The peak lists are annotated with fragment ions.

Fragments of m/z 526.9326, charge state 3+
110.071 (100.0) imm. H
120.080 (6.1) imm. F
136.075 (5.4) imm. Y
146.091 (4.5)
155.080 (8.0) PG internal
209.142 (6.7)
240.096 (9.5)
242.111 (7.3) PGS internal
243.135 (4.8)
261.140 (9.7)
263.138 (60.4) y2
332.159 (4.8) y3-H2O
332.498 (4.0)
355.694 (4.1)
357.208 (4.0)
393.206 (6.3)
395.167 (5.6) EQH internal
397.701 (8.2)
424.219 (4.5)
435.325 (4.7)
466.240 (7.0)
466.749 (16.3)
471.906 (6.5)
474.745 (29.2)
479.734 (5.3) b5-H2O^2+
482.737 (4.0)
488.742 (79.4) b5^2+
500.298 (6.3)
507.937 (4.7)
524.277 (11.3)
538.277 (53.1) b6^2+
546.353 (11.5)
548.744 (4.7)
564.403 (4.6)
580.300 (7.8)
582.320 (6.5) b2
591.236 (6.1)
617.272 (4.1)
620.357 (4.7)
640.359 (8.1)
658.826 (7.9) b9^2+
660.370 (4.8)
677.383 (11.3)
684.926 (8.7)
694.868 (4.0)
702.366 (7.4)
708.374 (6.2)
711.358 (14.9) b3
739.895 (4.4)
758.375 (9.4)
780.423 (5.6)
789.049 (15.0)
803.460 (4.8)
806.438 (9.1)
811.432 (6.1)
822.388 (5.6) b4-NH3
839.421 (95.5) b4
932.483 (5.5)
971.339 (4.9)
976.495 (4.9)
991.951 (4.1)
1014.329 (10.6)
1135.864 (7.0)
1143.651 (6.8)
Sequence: (+304.21)-YNEQHVPGSPF 98%
Modifications: a TMTpro tag on the N-terminus | Chemical formula: C66[13C]7H104N16[15N]2O21 | Share of listed intensity explained: 57% | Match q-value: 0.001 | Species: Homo sapiens | Order not fixed by the main ion series: Y1-N2, P7-S9, P10-F11

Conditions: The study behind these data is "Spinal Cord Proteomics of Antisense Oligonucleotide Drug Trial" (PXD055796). Sample source (organism): Homo sapiens. Conditions of this sample: run type: fraction series; material: spinal cord tissue; extract: high-pH reversed-phase peptide fraction; fraction: 62. Protease used: trypsin. Instrument and fragmentation method: Orbitrap Astral, HCD.